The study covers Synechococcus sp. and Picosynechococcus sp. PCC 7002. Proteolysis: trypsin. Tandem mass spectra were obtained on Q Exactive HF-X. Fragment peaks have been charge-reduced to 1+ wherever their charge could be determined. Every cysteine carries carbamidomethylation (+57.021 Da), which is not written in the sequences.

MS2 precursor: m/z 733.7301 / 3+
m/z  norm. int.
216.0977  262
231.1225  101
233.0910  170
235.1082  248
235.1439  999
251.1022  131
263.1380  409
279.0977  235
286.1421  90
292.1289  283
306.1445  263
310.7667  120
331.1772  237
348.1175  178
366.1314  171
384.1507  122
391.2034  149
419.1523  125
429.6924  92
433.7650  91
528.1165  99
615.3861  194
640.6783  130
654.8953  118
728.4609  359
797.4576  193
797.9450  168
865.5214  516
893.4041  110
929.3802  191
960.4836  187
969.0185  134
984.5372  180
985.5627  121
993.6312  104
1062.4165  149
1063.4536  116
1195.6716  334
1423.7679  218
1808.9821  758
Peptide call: VYQSQGIDISDKHIEVIVR [0.99]
Mods: none
Elemental formula: C97H159N27O31
Theoretical neutral mass: 2198.1695 Da
Precursor mass error: -0.5 ppm
Cleavages seen: 10 of 18
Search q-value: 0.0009
Protein match: DNA-directed RNA polymerase subunit beta' (rpoC2, B1XHW1)
Residues: 1108-1126
Measured neutral mass: 2198.168 Da
Order not fixed by the main ion series: V1-Y2, S4-Q5, G6-I7, S10-D11, E15-R19
Assignments: 216.0977 internal QS; 235.1439 a2; 263.1380 b2; 292.1289 internal YQ; 391.2034 b3; 615.3861 y5; 654.8953 y11++; 728.4609 y6; 797.4576 y14++; 865.5214 y7; 969.0185 y17++; 993.6312 y8; 1195.6716 y10; 1423.7679 y12; 1808.9821 y16